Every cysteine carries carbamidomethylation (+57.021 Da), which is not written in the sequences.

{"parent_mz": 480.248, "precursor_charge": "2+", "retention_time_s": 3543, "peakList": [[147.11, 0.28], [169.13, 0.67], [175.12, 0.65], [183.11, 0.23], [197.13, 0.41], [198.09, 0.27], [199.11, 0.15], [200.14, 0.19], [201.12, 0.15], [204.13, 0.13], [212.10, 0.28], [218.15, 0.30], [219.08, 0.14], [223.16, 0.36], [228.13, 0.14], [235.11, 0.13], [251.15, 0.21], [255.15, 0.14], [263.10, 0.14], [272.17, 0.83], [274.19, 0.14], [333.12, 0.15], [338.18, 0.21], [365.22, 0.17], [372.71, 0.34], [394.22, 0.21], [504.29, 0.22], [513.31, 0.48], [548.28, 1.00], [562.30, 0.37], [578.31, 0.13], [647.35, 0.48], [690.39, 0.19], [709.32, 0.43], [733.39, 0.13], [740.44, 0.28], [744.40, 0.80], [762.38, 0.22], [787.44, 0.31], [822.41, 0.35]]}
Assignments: 175.12 [y1 +R], 272.17 [y2 +P], 548.28 [y4 +FE], 647.35 [y5 +V], 744.40 [y6 +P], 372.71 [y6++], 255.15 [y2-NH3], 198.09 [b3-H2O]
Putative peptide: GSAPVFEPR - very likely, 90%
Calculated mass: 958.4872 Da; Explained intensity: 36%; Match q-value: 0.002; Measured neutral mass: 958.481 Da

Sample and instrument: Organism: Rattus norvegicus. Recorded for this sample: strain: Sprague-Dawley; material: liver; treatment: none (standard diet alone); dose: 0 mg/kg body weight; medium: standard diet; time: 12 weeks. The enzyme used for digestion was trypsin. MS2 spectra: HCD, acquired on Q Exactive.